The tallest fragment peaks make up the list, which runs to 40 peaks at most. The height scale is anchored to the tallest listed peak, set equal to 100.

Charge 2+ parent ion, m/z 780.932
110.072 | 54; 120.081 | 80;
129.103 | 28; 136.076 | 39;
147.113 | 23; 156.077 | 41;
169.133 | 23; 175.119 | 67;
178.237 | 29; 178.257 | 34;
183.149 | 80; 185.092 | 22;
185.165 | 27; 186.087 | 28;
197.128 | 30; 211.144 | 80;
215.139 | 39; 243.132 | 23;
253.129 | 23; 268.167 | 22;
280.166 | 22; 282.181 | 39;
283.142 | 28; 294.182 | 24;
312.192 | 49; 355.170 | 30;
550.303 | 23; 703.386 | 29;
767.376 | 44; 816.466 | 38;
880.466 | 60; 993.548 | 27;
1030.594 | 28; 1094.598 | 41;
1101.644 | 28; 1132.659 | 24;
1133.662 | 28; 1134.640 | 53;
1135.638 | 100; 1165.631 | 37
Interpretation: ANPLATILSAAM(+15.99)MLK
ID confidence: possible, 55%
Other possibilities: ANPLATILSAAMM(+15.99)LK, possible, 45%
Same sequence; the site is what is uncertain.
Marked peaks, taking the likeliest candidate:
y1-H2O	129.103
y1	147.113
b2	186.087
internal PLA	282.181
b3	283.142
b6-H2O	550.303
y7-CH4SO	703.386
y7	767.376
y8-CH4SO	816.466
y8	880.466
y9	993.548
y10-CH4SO	1030.594
y10	1094.598
y11	1165.631

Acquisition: Sample source (organism): Moorella thermoacetica ATCC 39073. Conditions of this sample: strain: ATCC 39073. Proteolysis was carried out with trypsin. Instrument used: Orbitrap Fusion Lumos. Fragmentation used: HCD.